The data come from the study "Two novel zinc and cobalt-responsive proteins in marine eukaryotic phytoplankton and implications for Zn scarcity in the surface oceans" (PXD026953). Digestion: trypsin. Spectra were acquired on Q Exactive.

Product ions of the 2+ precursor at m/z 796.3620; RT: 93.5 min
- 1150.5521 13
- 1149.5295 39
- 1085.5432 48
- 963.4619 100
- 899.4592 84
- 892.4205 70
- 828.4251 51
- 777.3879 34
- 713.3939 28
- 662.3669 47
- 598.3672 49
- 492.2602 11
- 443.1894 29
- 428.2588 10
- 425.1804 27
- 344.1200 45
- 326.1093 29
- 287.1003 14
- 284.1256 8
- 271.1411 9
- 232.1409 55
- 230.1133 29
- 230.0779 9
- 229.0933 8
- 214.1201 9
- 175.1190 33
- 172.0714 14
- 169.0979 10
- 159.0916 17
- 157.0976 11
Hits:
1. VGGGGDWADDGLM[+15.9949]IGR (prob. 99%)
Molecular formula: C66H102N20O24S | Monoisotopic mass: 1590.7097 Da | Error: -0.1 ppm | Explained intensity: 85% | Backbone bonds with an ion: 11 of 15 | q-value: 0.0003 | Protein match: Uncharacterized protein (THAPSDRAFT_7881, B8C7S8) | Precursor neutral mass: 1590.709 Da
Peaks accounted for: [(175.12, "y1"), (232.14, "y2"), (492.26, "y4"), (662.37, "y6"), (777.39, "y7"), (892.42, "y8"), (963.46, "y9"), (1149.53, "y10"), (157.10, "b2"), (214.12, "b3"), (271.14, "b4"), (443.19, "b6"), (598.37, "y6-CH4SO"), (713.39, "y7-CH4SO"), (828.43, "y8-CH4SO"), (899.46, "y9-CH4SO"), (1085.54, "y10-CH4SO"), (425.18, "b6-H2O"), (172.07, "internal GGG"), (229.09, "internal GGGG"), (230.08, "internal GGD"), (287.10, "internal GGGD"), (159.09, "imm(W)")]